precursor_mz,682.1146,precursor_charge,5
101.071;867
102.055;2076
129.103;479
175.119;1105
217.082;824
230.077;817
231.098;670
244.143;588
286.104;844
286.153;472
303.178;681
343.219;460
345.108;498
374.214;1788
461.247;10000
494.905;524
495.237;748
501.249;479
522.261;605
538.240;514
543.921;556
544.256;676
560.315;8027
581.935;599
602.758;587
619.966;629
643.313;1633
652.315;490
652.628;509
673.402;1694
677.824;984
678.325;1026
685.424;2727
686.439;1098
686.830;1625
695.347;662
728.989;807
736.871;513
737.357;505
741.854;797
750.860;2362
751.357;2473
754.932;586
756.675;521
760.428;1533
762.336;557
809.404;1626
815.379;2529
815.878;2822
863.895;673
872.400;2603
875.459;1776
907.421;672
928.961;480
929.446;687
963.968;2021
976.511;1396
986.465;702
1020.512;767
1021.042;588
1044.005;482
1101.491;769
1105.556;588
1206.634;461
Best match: SRPPSFHPHAGGGSQENLDNDTETDSLVSAQR [good]
Elemental formula: C140H216N46O54
Calculated mass: 3405.5570 Da
Precursor error: -6.0 ppm
Explained intensity: 74%
Bond coverage: 19 of 31
Organism: Homo sapiens
Measured neutral mass: 3405.537 Da
Peptide ends: one end was not made by the enzyme
Order not fixed by the main ion series: S1-R2, P3-H7, P8-H9, A10-G13, L18-D19, N20-T22
Fragment ions:
- 101.07: immonium Q
- 102.06: immonium E
- 175.12: y1
- 217.08: int(DT)
- 230.08: int(DN)
- 231.10: int(TE)
- 244.14: b2
- 286.15: y2-NH3
- 303.18: y2
- 374.21: y3
- 461.25: y4
- 522.26: b9 2+
- 543.92: b16 3+
- 544.26: b16 3+ 13C
- 560.32: y5
- 581.94: b17 3+
- 643.31: b13 2+
- 652.32: y12-H2O 2+
- 673.40: y6
- 677.82: b14-H2O 2+
- 678.33: b14-H2O 2+ 13C
- 686.83: b14 2+
- 741.85: b15-H2O 2+
- 750.86: b15 2+
- 751.36: b15 2+ 13C
- 760.43: y7
- 809.40: b7
- 815.38: b16 2+
- 815.88: b16 2+ 13C
- 863.90: b17-NH3 2+
- 872.40: b17 2+
- 875.46: y8
- 976.51: y9
- 986.47: b19 2+
- 1105.56: y10

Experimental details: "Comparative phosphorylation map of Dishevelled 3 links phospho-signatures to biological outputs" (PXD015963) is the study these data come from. The sample comes from Homo sapiens. The sample: strain: HEK293T; material: cells, anti-FLAG immunoprecipitate (DVL3 gel band); genotype: FLAG-DVL3 overexpression; treatment: control (empty vector pcDNA3); extract: TiO2 phosphopeptide enrichment. Cleavage enzyme: trypsin. The mass spectrometer used was LTQ Orbitrap Elite, with HCD as the fragmentation method.